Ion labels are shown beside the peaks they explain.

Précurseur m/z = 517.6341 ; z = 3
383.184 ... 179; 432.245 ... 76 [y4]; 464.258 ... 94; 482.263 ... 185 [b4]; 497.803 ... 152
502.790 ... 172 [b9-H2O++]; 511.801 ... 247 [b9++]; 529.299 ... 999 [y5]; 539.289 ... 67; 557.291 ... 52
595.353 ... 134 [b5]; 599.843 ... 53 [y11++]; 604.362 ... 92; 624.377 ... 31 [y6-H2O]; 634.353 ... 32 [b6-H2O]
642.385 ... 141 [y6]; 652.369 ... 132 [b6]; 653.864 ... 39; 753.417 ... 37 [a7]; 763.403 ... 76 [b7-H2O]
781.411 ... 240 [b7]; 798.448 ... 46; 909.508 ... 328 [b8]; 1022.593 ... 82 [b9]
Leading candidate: [-17.0265]-QLKELGEKIPGEVK, firm, 99%
Mass error: +5.7 ppm
Explained intensity: 80%
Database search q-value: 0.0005
Precursor neutral mass: 1549.880 Da
Order not fixed by the main ion series: Q1-K3, G11-K14

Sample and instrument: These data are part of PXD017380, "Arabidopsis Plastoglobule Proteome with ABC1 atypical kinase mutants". organism=Arabidopsis thaliana. The sample: strain: Col-0; time: 2.5 weeks growth; medium: soil, 16 hour photoperiod. The digesting enzyme was trypsin. MS instrument: Q Exactive.